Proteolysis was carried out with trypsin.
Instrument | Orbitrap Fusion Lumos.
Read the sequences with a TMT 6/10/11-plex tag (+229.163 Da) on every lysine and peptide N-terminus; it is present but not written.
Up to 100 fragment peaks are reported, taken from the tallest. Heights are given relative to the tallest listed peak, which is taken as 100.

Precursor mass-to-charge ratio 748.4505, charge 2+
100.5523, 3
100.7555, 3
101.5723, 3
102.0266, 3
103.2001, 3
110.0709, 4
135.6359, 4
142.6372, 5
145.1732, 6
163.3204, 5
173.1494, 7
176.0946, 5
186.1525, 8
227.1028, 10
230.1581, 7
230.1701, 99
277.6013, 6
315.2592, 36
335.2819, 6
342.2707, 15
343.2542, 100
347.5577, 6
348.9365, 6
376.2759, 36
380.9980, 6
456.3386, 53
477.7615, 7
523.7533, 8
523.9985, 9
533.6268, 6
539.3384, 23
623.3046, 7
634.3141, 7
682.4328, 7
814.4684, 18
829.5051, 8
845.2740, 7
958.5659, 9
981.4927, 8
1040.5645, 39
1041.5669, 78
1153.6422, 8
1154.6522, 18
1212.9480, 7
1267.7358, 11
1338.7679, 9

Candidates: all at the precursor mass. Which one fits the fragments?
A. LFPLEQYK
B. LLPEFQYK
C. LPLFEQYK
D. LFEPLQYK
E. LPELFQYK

It's B: LLPEFQYK.

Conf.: almost certain, 99%
Peak identities: 376.2759 y1; 539.3384 y2; 814.4684 y4; 1040.5645 y6; 1153.6422 y7; 343.2542 b1; 456.3386 b2; 682.4328 b4; 829.5051 b5; 315.2592 a1; 227.1028 int. PE; 230.1701 cleaved tag